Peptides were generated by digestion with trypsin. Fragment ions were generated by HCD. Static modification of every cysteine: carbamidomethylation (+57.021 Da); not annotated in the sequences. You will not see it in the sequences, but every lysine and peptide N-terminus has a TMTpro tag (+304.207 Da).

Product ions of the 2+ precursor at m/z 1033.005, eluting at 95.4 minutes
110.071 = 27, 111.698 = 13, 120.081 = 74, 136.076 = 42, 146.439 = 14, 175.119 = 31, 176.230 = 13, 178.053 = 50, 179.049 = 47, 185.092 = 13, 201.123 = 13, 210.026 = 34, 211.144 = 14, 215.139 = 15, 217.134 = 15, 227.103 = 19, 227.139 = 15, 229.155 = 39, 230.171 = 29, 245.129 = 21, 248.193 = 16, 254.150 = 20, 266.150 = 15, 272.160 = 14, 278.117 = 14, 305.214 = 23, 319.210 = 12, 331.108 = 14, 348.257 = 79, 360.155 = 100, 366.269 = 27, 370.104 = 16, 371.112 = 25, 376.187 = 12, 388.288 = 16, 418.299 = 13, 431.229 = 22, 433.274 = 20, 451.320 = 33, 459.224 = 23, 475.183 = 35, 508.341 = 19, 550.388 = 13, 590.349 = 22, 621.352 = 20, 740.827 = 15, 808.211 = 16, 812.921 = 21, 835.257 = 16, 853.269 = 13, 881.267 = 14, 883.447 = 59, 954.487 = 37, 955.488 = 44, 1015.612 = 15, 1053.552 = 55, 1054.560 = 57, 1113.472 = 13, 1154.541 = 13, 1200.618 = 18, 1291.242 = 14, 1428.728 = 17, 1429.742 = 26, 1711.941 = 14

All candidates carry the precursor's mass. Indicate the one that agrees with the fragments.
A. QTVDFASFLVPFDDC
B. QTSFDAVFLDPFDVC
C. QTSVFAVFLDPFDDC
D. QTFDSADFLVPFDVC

B, peptide QTSFDAVFLDPFDVC. Count the b and y ions that match: 4 for A, 9 for B, 3 for C and 6 for D.

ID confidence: 99%
Ions assigned:
* 120.081 = imm F
* 179.049 = y1
* 278.117 = y2
* 305.214 = intact tag
* 360.155 = internal-DPF
* 376.187 = internal-FLD
* 433.274 = b1
* 459.224 = internal-PFDV
* 475.183 = internal-DPFD
* 621.352 = b3
* 883.447 = b5
* 954.487 = b6
* 955.488 = b6 isotope
* 1053.552 = b7
* 1054.560 = b7 isotope
* 1200.618 = b8
* 1428.728 = b10
* 1429.742 = b10 isotope